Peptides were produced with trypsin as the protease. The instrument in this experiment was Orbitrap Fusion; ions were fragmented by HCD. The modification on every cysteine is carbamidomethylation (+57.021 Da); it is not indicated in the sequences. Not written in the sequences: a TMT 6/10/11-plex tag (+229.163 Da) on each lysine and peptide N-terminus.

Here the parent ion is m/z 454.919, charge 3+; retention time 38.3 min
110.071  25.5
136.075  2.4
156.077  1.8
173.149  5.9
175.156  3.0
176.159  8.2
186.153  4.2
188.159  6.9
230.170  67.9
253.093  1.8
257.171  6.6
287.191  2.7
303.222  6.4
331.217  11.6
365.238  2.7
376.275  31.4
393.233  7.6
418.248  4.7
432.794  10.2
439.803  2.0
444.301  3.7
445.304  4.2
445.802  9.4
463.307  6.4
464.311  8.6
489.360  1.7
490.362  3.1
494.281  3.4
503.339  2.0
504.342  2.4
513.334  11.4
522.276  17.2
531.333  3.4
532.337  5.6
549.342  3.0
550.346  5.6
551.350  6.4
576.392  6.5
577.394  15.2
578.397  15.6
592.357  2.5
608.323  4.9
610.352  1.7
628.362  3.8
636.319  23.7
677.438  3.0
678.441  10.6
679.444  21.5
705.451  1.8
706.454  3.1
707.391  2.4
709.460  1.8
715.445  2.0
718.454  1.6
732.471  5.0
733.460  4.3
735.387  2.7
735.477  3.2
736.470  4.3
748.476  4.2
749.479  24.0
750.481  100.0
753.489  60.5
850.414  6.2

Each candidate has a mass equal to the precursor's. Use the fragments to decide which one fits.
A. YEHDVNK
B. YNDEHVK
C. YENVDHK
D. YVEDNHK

C = YENVDHK. Count of matched b and y ions: 3 for A, 2 for B, 9 for C and 5 for D.

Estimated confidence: firm
Fragment ions: [(110.07, "imm H"), (136.08, "imm Y"), (230.17, "cleaved tag"), (257.17, "y2^2"), (365.24, "a1"), (376.28, "y1"), (393.23, "b1"), (494.28, "a2"), (513.33, "y2"), (522.28, "b2"), (608.32, "a3"), (610.35, "y3-H2O"), (628.36, "y3"), (636.32, "b3"), (707.39, "a4"), (735.39, "b4"), (850.41, "b5")]